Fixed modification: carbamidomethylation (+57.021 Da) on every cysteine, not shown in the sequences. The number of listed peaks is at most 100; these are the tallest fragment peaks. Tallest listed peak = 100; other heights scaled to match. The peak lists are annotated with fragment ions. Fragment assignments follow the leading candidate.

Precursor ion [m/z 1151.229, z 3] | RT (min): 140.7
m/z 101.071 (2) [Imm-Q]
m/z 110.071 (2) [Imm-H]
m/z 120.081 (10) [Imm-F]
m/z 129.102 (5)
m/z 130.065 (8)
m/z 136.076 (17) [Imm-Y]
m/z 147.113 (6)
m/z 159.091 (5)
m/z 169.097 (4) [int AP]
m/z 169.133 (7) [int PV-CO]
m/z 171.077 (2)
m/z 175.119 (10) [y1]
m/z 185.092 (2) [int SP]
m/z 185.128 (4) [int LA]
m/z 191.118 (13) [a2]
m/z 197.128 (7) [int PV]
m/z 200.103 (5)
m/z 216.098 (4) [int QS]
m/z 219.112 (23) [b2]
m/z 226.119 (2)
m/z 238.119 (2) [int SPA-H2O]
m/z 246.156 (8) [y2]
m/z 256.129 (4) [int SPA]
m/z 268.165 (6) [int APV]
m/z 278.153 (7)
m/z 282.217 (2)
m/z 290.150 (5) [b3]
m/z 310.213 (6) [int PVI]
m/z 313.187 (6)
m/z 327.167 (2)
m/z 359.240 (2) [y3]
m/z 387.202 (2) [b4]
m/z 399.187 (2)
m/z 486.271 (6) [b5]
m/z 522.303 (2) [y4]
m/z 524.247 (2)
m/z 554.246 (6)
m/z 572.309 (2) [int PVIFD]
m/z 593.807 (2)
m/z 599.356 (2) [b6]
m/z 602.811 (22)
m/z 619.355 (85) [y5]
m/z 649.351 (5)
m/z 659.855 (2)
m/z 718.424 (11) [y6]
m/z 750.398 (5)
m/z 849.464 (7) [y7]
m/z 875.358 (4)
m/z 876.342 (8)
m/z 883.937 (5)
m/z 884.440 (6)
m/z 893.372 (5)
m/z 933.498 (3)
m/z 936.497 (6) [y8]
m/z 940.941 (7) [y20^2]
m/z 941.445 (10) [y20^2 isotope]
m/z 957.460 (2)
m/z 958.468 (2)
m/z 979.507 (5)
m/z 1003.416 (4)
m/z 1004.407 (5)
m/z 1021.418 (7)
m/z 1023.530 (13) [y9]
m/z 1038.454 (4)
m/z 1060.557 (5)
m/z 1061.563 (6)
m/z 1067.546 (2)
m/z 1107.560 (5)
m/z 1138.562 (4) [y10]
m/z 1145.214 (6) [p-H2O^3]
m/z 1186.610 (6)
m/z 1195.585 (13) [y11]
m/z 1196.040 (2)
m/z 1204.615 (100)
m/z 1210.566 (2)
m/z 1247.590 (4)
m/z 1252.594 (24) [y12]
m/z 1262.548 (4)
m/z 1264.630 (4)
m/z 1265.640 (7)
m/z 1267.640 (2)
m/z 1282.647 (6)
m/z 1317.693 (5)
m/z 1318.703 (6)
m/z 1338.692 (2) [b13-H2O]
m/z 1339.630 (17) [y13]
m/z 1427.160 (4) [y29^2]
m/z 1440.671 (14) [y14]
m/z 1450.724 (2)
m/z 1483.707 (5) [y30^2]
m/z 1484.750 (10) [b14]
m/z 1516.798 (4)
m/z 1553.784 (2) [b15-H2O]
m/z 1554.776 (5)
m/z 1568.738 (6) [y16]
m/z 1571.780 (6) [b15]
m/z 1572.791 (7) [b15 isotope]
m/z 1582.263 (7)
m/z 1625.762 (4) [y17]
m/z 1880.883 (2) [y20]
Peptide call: AFAPVIFDATHSVQSPASGGATSGGDSSMVPYLAR (99%)
Share of listed intensity explained: 55%
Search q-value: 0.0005
Measured neutral mass: 3450.665 Da
Order taken from the database: A1-F2, F7-Q14, P16-S18, G20-A21

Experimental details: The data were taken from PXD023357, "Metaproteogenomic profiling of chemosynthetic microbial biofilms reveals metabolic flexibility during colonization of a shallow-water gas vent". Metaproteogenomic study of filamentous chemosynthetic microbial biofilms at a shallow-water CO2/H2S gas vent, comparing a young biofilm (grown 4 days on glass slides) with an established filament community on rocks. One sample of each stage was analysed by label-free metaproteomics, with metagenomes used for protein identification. Sample details: organism: microbial mat metagenome (Epsilon- and Gammaproteobacteria); material: filamentous microbial biofilm; setting: shallow-water marine gas vent, about 3 m depth; extract: total protein, Laemmli buffer and urea, in-gel trypsin digest; method: label-free nanoLC-MS/MS, C18, Q Exactive HF, data-dependent acquisition. The protease here was trypsin.